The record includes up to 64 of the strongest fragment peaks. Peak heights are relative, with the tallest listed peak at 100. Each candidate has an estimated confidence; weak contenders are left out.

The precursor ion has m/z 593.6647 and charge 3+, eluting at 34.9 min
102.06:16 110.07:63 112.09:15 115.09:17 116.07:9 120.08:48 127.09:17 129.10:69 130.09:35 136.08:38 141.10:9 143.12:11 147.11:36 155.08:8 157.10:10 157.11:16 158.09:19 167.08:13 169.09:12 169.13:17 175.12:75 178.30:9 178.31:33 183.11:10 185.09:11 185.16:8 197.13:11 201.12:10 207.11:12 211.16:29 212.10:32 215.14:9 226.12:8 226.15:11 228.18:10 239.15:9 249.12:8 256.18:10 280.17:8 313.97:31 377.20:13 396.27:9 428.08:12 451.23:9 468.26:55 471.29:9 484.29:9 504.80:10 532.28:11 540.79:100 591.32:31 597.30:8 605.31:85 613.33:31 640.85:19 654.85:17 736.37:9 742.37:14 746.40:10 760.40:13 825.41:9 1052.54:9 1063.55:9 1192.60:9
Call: RVPDERIVDEVPNIK
Confidence: high
Elemental formula: C77H131N23O25
Theoretical neutral mass: 1777.9686 Da
Error: +2.0 ppm
Intensity explained: 46%
Cleavages seen: 9 of 14
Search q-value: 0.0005
Protein's organism: Scylla paramamosain
Neutral mass: 1777.972 Da
Stretches of unproven order: R1-V2, P3-D4, I7-D9, P12-N13
Explained peaks:
* 540.79 = b9²⁺
* 605.31 = b10²⁺
* 129.10 = y1-H2O
* 468.26 = b4
* 120.08 = b2-NH3²⁺
* 147.11 = y1
* 130.09 = y1-NH3
* 654.85 = b11²⁺
* 102.06 = immonium E
* 112.09 = immonium R-NH3
* 377.20 = b6²⁺
* 760.40 = b13²⁺
* 532.28 = b9-NH3²⁺
* 228.18 = a2
* 256.18 = b2
* 736.37 = b6-NH3
* 1063.55 = b9-NH3
* 451.23 = b4-NH3
* 484.29 = internal-RIVD
* 471.29 = y4
* 1192.60 = b10-NH3
* 239.15 = b2-NH3
* 597.30 = b5
* 226.12 = b4-NH3²⁺

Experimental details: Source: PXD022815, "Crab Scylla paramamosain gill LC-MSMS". Sample from Scylla paramamosain. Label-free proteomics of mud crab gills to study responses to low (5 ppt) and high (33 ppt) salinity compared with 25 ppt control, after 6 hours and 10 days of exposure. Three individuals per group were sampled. Protein digestion was performed with trypsin. For these measurements the instrument was Orbitrap Fusion Lumos and fragmentation was done by HCD.